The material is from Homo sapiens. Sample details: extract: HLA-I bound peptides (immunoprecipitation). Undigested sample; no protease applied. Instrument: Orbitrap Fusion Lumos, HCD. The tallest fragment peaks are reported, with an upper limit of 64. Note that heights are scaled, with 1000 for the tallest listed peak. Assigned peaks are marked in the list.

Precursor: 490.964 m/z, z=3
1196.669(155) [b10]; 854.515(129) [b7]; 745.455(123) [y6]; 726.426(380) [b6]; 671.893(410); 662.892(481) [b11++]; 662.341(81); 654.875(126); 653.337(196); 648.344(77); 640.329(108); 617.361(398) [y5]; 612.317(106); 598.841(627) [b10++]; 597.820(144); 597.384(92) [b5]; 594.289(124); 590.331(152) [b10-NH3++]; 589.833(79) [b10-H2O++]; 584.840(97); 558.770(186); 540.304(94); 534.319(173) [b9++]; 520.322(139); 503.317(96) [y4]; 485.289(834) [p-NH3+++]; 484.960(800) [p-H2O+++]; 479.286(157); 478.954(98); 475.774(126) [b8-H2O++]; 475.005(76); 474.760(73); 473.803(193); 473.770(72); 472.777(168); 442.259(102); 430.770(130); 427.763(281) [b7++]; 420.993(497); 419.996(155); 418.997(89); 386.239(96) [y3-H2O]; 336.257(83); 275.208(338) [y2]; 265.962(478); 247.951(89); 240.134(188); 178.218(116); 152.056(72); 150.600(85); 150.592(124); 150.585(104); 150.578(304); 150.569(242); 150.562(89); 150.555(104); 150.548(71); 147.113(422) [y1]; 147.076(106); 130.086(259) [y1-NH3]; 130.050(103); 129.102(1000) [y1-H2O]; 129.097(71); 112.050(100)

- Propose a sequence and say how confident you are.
  LRKQAEKNVEKK 99%

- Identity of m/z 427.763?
  The m/z 427.763 peak is b7++, meaning the first 7 residues (LRKQAEK), charge 2+.